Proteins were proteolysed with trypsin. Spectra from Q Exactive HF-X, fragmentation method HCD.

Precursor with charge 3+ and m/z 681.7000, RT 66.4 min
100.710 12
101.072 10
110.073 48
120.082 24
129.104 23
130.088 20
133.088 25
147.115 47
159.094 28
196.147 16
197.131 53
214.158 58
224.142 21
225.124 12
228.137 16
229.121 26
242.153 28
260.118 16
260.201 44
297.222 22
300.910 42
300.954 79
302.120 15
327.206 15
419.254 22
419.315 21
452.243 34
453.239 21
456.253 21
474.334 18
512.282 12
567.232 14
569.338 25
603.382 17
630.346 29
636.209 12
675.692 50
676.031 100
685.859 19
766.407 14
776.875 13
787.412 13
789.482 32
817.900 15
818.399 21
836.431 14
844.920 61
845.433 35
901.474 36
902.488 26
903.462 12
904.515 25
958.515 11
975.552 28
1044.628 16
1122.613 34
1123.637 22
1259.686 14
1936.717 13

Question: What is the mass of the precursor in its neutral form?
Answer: With 1.00728 as the proton mass, (m/z − 1.00728) × 3 = 2042.078 Da.

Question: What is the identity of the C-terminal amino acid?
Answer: Lysine, K.

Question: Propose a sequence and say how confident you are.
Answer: QLIDWQHFADSVETIIK - near certain, 99%

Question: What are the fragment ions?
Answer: a1 (101.072); imm(H) (110.073); imm(F) (120.082); y1-H2O (129.104); y1-NH3 (130.088); y1 (147.115); imm(W) (159.094); a2 (214.158); b2-H2O (224.142); b2-NH3 (225.124); int. ID (229.121); b2 (242.153); y2 (260.201); int. DW (302.120); b7-H2O++ (452.243); b4-NH3 (453.239); y4 (474.334); y5 (603.382); y11++ (630.346); prec-H2O+++ (675.692); prec-NH3+++ (676.031); y12-NH3++ (685.859); b6-H2O (766.407); b13-NH3++ (776.875); y13++ (787.412); y7 (789.482); y14-NH3++ (836.431); y14++ (844.920); y15++ (901.474); b7-H2O (903.462); y8 (904.515); y9-NH3 (958.515); y9 (975.552); y10 (1122.613); y11 (1259.686)

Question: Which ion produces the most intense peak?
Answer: m/z 676.031 is assigned as prec-NH3+++, that is, the whole peptide after loss of ammonia.

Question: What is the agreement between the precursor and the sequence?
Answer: Computed m/z 681.6897, giving +15.1 ppm error.